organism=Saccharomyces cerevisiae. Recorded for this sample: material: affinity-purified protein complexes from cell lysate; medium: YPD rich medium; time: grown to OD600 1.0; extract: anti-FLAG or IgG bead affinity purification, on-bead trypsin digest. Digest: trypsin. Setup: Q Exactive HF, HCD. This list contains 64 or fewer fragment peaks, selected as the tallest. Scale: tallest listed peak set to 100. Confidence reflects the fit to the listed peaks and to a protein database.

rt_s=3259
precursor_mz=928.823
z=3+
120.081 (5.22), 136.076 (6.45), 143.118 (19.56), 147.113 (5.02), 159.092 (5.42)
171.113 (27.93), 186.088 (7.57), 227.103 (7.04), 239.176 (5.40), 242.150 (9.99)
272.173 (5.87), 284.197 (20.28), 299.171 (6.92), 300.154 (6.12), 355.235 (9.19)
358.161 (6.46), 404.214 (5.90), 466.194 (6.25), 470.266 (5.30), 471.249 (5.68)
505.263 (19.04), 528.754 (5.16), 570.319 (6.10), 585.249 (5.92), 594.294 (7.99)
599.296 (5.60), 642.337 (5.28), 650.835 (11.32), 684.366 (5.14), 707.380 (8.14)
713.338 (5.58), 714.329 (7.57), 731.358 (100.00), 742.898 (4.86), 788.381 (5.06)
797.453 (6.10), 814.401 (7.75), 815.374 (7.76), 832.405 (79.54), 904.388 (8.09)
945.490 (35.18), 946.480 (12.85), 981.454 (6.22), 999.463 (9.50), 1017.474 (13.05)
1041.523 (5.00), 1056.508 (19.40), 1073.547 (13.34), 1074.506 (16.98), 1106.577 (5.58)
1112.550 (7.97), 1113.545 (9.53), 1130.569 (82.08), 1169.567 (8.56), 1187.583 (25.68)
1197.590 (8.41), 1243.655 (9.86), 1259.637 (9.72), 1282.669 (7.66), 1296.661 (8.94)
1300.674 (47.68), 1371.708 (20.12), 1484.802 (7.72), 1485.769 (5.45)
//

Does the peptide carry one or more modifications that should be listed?
No, none to report.

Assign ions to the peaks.
y1 at 147.11, y3 at 404.21, y4 at 505.26, y6 at 731.36, y7 at 832.41, y8 at 945.49, y9 at 1073.55, y10 at 1130.57, y11 at 1243.66, y12(2+) at 650.84, y13 at 1371.71, y14(2+) at 742.90, b2 at 171.11, b3 at 284.20, b4 at 355.24, b5 at 470.27, b6 at 599.30, b7 at 714.33, b8 at 815.37, b10 at 1017.47, b11 at 1074.51, b12 at 1187.58, b13 at 1300.67, b15 at 1484.80, y6-H2O at 713.34, y7-H2O at 814.40, y9-NH3 at 1056.51, y10-H2O at 1112.55, y10-NH3 at 1113.55, y12-NH3(2+) at 642.34, b10-H2O at 999.46, b12-H2O at 1169.57, b13-H2O at 1282.67, a2 at 143.12, GQ internal at 186.09, PE internal at 227.10, QI internal at 242.15, IGQ internal at 299.17, IAD internal at 300.15, PETQE internal at 585.25

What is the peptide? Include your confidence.
AVIADEDTTTGLLLAGIGQITPETQEK (99%)

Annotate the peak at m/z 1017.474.
m/z 1017.474 is due to b10, that is, the first 10 residues (AVIADEDTTT), charge 1+.